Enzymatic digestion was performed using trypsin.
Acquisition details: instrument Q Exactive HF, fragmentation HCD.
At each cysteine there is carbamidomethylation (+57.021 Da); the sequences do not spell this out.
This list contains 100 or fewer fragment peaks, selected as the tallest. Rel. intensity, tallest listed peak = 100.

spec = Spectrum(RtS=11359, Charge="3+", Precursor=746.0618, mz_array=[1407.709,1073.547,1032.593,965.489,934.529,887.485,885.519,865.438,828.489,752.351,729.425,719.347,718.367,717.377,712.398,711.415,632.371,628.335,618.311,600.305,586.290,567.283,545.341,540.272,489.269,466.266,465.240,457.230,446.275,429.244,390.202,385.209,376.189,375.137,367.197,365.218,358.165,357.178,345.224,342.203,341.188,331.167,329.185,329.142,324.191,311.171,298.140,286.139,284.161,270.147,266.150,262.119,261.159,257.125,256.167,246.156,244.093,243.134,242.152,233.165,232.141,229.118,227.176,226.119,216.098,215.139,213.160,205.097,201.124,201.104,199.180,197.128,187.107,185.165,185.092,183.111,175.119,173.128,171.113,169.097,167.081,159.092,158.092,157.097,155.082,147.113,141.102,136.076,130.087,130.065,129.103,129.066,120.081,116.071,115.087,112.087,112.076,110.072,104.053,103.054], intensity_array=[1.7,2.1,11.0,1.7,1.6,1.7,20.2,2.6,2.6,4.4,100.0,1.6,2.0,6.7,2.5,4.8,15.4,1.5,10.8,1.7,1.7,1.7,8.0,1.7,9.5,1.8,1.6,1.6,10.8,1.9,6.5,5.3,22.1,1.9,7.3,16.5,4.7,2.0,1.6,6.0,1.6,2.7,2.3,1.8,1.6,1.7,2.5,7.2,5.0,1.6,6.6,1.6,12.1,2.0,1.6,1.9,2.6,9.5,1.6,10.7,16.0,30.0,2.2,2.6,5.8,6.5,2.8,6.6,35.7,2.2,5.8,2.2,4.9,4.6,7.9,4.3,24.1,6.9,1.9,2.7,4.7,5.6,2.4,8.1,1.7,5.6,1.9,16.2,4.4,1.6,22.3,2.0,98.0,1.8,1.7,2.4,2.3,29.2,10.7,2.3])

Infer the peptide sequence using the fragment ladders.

The neutral mass is 2235.164 Da for the 3+ precursor at m/z 746.0618.

The y-ion series, read from the C-terminus, with a start of 19.018 (water plus a proton):
y1 175.119: +156.101 = R
y2 246.156: +71.037 = A
y3 345.224: +99.068 = V
y4 446.275: +101.051 = T
y5 545.341: +99.066 = V
y6 632.371: +87.030 = S
y7 729.425: +97.054 = P
y8 828.489: +99.064 = V
y9 885.519: +57.030 = G
y10 1032.593: +147.074 = F
What is left from the last y ion to MH+: 1203.58 = a gap (residues unknown)

Reading the b ions from the N-terminus, with a proton (1.007) as the start:
b2 229.118: +228.111 = possibly D + L/I, or E + V, or M + P (order not shown)
b3 376.189: +147.071 = F
b4 489.269: +113.080 = L/I
b5 618.311: +129.042 = E
b6 717.377: +99.066 = V
b8 887.485: +170.108 = possibly A + V, or G + L/I (order not shown)
b? 1073.547: +186.062 = possibly W, or A + D, or E + G (order not shown)

From b 1073.547, y 1032.593 and the neutral mass: 131.04 = M

Partial sequence: [gap 228.111]FLEV[gap 170.108][gap 186.062]MFGVPSVTVAR. L = Leu or Ile.

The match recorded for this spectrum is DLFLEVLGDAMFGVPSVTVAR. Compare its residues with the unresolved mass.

228.111 = DL (calculated 228.111)
170.108 = LG (calculated 170.106)
186.062 = DA (calculated 186.064)
Calculated mass 2235.161 Da; observed 2235.164 Da.

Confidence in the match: very strong, 99%
Assignments:
175.119 y1
246.156 y2
345.224 y3
446.275 y4
545.341 y5
632.371 y6
729.425 y7
365.218 y7^2
828.489 y8
885.519 y9
1032.593 y10
229.118 b2
376.189 b3
489.269 b4
618.311 b5
717.377 b6
887.485 b8
1073.547 b10
158.092 y1-17
429.244 y4-17
711.415 y7-18
712.398 y7-17
865.438 y17-18^2
600.305 b5-18
201.124 a2
129.103 int(GV-28)
157.097 int(GV)
167.081 int(PS-18)
169.097 int(SV-18)
171.113 int(LG)
185.092 int(PS)
185.165 int(VL-28)
187.107 int(SV)
197.128 int(VP)
205.097 int(FG)
213.160 int(VL)
215.139 int(LE-28)
233.165 int(LF-28)
243.134 int(LE)
244.093 int(GDA)
261.159 int(LF)
266.150 int(VPS-18)
284.161 int(VPS)
286.139 int(LGD)
324.191 int(LEV-18)
342.203 int(LEV)
357.178 int(LGDA)
385.209 int(VLGD)
390.202 int(FLE)
104.053 imm. M
112.087 imm. R-17
120.081 imm. F